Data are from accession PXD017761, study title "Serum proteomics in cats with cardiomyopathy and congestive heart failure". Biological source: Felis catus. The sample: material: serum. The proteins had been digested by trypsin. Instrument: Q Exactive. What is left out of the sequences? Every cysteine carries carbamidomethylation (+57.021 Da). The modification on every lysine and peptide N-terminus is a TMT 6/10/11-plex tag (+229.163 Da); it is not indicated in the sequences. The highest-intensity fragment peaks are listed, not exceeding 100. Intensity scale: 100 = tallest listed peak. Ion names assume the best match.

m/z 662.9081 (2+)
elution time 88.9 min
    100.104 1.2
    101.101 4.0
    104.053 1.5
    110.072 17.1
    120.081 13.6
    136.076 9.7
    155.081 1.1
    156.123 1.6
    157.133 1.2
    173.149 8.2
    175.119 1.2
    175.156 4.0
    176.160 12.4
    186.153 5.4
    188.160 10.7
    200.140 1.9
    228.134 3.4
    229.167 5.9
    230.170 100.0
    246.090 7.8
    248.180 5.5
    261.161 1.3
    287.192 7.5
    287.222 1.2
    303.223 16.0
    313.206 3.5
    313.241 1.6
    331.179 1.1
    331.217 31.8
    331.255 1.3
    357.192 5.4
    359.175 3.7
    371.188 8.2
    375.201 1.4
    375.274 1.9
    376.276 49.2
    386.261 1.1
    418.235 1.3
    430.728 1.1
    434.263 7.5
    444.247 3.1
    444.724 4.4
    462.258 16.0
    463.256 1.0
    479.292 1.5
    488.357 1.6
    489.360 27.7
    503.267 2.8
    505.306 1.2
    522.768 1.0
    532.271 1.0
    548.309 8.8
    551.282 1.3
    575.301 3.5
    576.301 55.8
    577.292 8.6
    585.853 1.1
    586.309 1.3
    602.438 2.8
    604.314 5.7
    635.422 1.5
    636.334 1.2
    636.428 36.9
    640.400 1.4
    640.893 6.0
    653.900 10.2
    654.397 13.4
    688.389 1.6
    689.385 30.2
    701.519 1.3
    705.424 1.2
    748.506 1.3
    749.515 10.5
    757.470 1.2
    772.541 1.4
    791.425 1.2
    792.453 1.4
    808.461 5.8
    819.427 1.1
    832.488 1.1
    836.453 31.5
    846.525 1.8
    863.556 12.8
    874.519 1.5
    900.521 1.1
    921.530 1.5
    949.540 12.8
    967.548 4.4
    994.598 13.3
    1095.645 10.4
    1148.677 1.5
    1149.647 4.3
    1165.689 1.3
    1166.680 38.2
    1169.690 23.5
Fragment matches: y1 +K = 376.276 | y2 +L = 489.360 | y3 +F = 636.428 | y4 +I = 749.515 | y5 +N = 863.556 | y6 +M = 994.598 | b1 +T = 331.217 | b2 +M = 462.258 | b3 +N = 576.301 | b4 +I = 689.385 | b5 +F = 836.453 | b6 +L = 949.540 | y5-NH3 = 846.525 | b2-H2O = 444.247 | b5-NH3 = 819.427 | a1 = 303.223 | a2 = 434.263 | a3 = 548.309 | a5 = 808.461 | precursor-H2O^2 = 653.900 | precursor-NH3^2 = 654.397 | int NI-CO = 200.140 | int NI = 228.134 | int MN = 246.090 | int IF = 261.161 | int MNI = 359.175 | int NIF = 375.201 | Imm-M = 104.053 | Imm-F = 120.081 | whole tag = 230.170
Top hit: TMNIFLK (99%)
Calculated monoisotopic mass: 1323.7990 Da | Precursor error: +2.0 ppm | Backbone bonds with an ion: 6 of 6 | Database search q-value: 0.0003 | Measured neutral mass: 1323.802 Da | Residues the ladder does not order: none